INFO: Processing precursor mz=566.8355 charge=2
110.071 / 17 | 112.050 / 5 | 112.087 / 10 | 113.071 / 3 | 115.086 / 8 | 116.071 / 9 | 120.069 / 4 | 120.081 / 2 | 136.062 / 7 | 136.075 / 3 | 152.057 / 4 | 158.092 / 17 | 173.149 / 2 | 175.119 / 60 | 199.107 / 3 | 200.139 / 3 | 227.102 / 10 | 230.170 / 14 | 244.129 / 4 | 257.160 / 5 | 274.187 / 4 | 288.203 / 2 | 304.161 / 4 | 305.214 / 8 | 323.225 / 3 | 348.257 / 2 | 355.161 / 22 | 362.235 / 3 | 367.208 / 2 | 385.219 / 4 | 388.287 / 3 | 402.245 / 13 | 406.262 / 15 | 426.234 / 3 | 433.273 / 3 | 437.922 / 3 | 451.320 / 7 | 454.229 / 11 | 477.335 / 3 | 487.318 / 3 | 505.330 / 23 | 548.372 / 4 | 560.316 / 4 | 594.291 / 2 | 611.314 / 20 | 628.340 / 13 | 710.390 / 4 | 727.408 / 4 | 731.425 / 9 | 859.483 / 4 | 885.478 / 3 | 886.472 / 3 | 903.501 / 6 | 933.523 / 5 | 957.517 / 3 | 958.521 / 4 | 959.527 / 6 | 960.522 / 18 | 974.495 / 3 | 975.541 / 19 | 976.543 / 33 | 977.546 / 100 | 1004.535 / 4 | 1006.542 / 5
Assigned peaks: 175.119 = y1 | 274.187 = y2 | 402.245 = y3 | 628.340 = y5 | 727.408 = y6 | 406.262 = b1 | 505.330 = b2 | 731.425 = b4 | 859.483 = b5 | 158.092 = y1-NH3 | 257.160 = y2-NH3 | 385.219 = y3-NH3 | 611.314 = y5-NH3 | 487.318 = b2-H2O | 477.335 = a2 | 355.161 = int(PEQ) | 454.229 = int(VPEQ) | 112.087 = immonium R-NH3 | 305.214 = tag ion
Proposed peptide: [+304.2071]-TVPEQVR
How sure: firm
Theoretical neutral mass: 1131.6573 Da
Precursor error: -0.7 ppm
Share of listed intensity explained: 41%
Species: Homo sapiens
Stretches of unproven order: P3-E4

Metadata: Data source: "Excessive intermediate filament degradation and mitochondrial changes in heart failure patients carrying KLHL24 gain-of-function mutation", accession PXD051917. Species: Homo sapiens. Digestion: trypsin. Fragmentation was carried out by HCD, with Orbitrap Exploris 480 as the instrument.